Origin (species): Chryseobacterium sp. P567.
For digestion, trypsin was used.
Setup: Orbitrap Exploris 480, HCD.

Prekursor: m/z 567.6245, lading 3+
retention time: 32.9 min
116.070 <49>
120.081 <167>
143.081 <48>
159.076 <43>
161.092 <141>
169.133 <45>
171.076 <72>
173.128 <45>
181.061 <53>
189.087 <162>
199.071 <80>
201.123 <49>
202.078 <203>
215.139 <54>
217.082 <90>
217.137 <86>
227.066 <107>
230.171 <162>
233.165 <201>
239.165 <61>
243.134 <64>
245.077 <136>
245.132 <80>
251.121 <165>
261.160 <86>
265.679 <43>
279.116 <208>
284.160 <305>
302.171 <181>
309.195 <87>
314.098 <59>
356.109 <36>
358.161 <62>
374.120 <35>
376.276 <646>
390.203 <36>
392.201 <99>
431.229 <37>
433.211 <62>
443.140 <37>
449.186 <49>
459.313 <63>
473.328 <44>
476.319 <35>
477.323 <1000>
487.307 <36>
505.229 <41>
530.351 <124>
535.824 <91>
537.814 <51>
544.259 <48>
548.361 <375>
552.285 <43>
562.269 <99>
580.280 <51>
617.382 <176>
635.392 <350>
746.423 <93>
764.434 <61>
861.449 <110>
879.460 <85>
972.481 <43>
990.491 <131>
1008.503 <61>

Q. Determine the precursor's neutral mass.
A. 1699.852 Da; that is (m/z − 1.00728) times 3.

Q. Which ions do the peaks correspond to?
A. y1 (376.276); y2 (477.323); y2²⁺ (239.165); y3 (548.361); y4 (635.392); y5 (764.434); y6 (879.460); y7 (1008.503); b2 (189.087); b3 (302.171); b4 (433.211); b5 (580.280); y2-H2O (459.313); y3-H2O (530.351); y3-H2O²⁺ (265.679); y4-H2O (617.382); y4-H2O²⁺ (309.195); y5-H2O (746.423); y6-H2O (861.449); y6-H2O²⁺ (431.229); y7-H2O (990.491); b2-H2O (171.076); b3-H2O (284.160); b5-H2O (562.269); a2 (161.092); a5 (552.285); int. SA (159.076); int. SI-CO (173.128); int. ES-H2O (199.071); int. SI (201.123); int. IE-CO (215.139); int. ES (217.082); int. IM-CO (217.137); int. ED-H2O (227.066); int. FI-CO (233.165); int. IE (243.134); int. ED (245.077); int. IM (245.132); int. MF-CO (251.121); int. FI (261.160); int. MF (279.116); int. EDE-H2O (356.109); int. IED (358.161); int. EDE (374.120); int. FIE (390.203); int. IMF (392.201); int. FIED (505.229); imm. F (120.081); tag ion (230.171)

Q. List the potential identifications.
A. TSIMFIEDESATK(+229.16), 99%

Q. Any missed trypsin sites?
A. No, none.

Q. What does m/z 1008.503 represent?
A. The peak at m/z 1008.503 belongs to y7, i.e. the last 7 residues (EDESATK), charge 1+.

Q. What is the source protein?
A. Pyridoxamine 5'-phosphate oxidase (EU348_03595, A0A411DJ08, Chryseobacterium indologenes), residues 72 to 84.

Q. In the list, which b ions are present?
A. b2, b3, b4 and b5.